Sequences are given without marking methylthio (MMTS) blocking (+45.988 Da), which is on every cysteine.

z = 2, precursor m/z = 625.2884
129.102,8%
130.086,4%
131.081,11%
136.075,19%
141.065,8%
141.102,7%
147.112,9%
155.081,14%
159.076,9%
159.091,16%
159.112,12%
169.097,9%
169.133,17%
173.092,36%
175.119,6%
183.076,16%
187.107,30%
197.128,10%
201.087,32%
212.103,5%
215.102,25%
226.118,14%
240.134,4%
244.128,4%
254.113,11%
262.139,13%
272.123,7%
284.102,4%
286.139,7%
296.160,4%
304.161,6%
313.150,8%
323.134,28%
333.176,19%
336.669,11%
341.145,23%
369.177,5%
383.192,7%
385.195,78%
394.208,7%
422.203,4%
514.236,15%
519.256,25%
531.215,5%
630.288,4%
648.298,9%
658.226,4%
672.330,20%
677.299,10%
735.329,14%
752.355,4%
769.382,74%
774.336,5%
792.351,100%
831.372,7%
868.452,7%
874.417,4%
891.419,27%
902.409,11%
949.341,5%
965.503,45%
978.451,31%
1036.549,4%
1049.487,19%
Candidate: EAASVGSEWADK 99%
Modified residues: none
Error: +0.0 ppm
Cleavages seen: 10 of 11
Residues the ladder does not order: E1-A2
Ions assigned:
792.351  y7
173.092  a2
201.087  b2
978.451  y9
187.107  int. SV
891.419  y8
519.256  y4
341.145  b4-H2O
333.176  y3
1049.487  y10
159.091  imm(W)
183.076  b2-H2O
735.329  y6
262.139  y2
159.112  int. SV-CO
131.081  int. AS-CO
254.113  b3-H2O
648.298  y5
169.097  int. SV-H2O
147.112  y1
159.076  int. AS
129.102  y1-H2O
141.065  int. AS-H2O
272.123  b3
774.336  y7-H2O
244.128  a3
130.086  y1-NH3
630.288  y5-H2O
Probably mixed in: DVAPVPPAAEER, 2+, precursor 625.82. Ions: y1 175.119, b2 215.102, b3 286.139, y2 304.161, b4 383.192, y6 672.330, y7 769.382, y8 868.452, y9 965.503

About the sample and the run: The sample comes from Marchantia polymorpha. Enzyme: trypsin. Fragmentation was carried out by HCD, with Orbitrap Exploris 480 as the instrument.